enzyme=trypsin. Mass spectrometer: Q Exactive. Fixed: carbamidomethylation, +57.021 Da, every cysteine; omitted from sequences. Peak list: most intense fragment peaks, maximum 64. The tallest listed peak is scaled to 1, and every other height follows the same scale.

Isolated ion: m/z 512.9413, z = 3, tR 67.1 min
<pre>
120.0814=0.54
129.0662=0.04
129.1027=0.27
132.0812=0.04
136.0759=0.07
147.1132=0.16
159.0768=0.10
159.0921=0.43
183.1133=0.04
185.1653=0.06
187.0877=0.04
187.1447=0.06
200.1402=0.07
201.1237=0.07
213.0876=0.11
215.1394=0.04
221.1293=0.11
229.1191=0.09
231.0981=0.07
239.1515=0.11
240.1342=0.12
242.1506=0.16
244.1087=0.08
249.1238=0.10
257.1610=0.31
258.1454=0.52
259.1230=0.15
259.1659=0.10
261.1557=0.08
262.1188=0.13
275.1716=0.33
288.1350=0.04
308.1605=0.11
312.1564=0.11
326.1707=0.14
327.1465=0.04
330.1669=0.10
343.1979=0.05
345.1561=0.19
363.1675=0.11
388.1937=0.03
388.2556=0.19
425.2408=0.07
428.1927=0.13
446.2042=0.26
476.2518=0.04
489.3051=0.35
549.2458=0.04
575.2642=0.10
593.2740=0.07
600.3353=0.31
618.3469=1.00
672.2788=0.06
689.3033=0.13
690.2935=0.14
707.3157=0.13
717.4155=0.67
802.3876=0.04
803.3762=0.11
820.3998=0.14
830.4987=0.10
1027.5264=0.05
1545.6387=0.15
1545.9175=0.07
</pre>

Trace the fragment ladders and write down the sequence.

Precursor record: m/z 512.9413 | charge 3+ | neutral mass 1535.802 Da.

The y-ion series, read from the C-terminus, with a start of 19.018 (water plus a proton):
y1 147.1132: +128.0954 = K
y2 275.1716: +128.0584 = Q
y3 388.2556: +113.0840 = L/I
y4 489.3051: +101.0495 = T
y5 618.3469: +129.0418 = E
y6 717.4155: +99.0686 = V
y7 830.4987: +113.0832 = L/I
Gap from the last y ion to MH+: 706.31 = an open gap

b ions read from the N-terminal end; the starting point is a proton (1.007):
b2 159.0768: +158.0695 = perhaps A + S, or G + T (order unknown)
b3 345.1561: +186.0793 = W
b4 446.2042: +101.0481 = T
b5 593.2740: +147.0698 = F
b6 707.3157: +114.0417 = N
b7 820.3998: +113.0841 = L/I

Putting the steps together: <gap 158.0695>WTFNLVETLQK. This is not a full sequence. Each L may be isoleucine.

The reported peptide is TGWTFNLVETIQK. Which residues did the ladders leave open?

The gap of 158.0695 is TG, calculated 158.069.
Peptide mass: 1535.798 Da (calculated).

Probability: 99%
Fragment assignments:
- imm F, 120.0814
- y1-H2O, 129.1027
- y1, 147.1132
- b2, 159.0768
- imm W, 159.0921
- int. TI-CO, 187.1447
- int. VE-CO, 201.1237
- int. ET-H2O, 213.0876
- int. TI, 215.1394
- int. TF-CO, 221.1293
- int. VE, 229.1191
- int. ET, 231.0981
- int. IQ, 242.1506
- int. GW, 244.1087
- int. TF, 249.1238
- y2-H2O, 257.1610
- y2-NH3, 258.1454
- int. FN, 262.1188
- y2, 275.1716
- int. WT, 288.1350
- int. VET-H2O, 312.1564
- b3-H2O, 327.1465
- int. VET, 330.1669
- int. TIQ, 343.1979
- b3, 345.1561
- int. TFN, 363.1675
- y3, 388.2556
- b4-H2O, 428.1927
- b4, 446.2042
- int. TFNL, 476.2518
- y4, 489.3051
- int. WTFN, 549.2458
- b5-H2O, 575.2642
- b5, 593.2740
- y5-H2O, 600.3353
- y5, 618.3469
- b6-H2O, 689.3033
- b6-NH3, 690.2935
- b6, 707.3157
- y6, 717.4155
- b7-H2O, 802.3876
- b7-NH3, 803.3762
- b7, 820.3998
- y7, 830.4987